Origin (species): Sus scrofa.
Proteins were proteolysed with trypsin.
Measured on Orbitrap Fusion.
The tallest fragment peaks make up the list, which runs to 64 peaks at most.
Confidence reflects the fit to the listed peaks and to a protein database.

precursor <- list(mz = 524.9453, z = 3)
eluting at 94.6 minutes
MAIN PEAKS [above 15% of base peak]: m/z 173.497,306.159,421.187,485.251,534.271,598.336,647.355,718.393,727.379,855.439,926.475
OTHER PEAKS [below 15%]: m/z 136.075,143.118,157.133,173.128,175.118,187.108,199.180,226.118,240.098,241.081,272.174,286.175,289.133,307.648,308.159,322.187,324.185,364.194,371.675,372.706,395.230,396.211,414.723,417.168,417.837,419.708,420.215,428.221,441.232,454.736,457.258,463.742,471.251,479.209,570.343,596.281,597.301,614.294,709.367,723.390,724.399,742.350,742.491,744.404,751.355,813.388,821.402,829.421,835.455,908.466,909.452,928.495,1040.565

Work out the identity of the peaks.
y(1)	175.118
y(2)	306.159
y(3)	421.187
y(4)	534.271
y(5)	647.355
y(5)^2+	324.185
y(6)	718.393
b(3)	322.187
b(4)	485.251
b(5)	598.336
b(6)	727.379
b(6)^2+	364.194
b(7)	855.439
b(7)^2+	428.221
b(8)	926.475
b(8)^2+	463.742
y(2)-NH3	289.133
y(7)-NH3	829.421
y(7)-H2O^2+	414.723
b(6)-H2O	709.367
b(7)-NH3^2+	419.708
b(8)-H2O	908.466
b(8)-NH3	909.452
b(8)-H2O^2+	454.736
a(2)	157.133
a(4)	457.258
a(5)	570.343
immonium Y	136.075

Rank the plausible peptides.
LAHYLEQALLDMR (0.99)

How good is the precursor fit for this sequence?
The calculated value is m/z 524.9449, and the resulting error is +0.7 ppm.

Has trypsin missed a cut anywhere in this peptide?
No site was missed.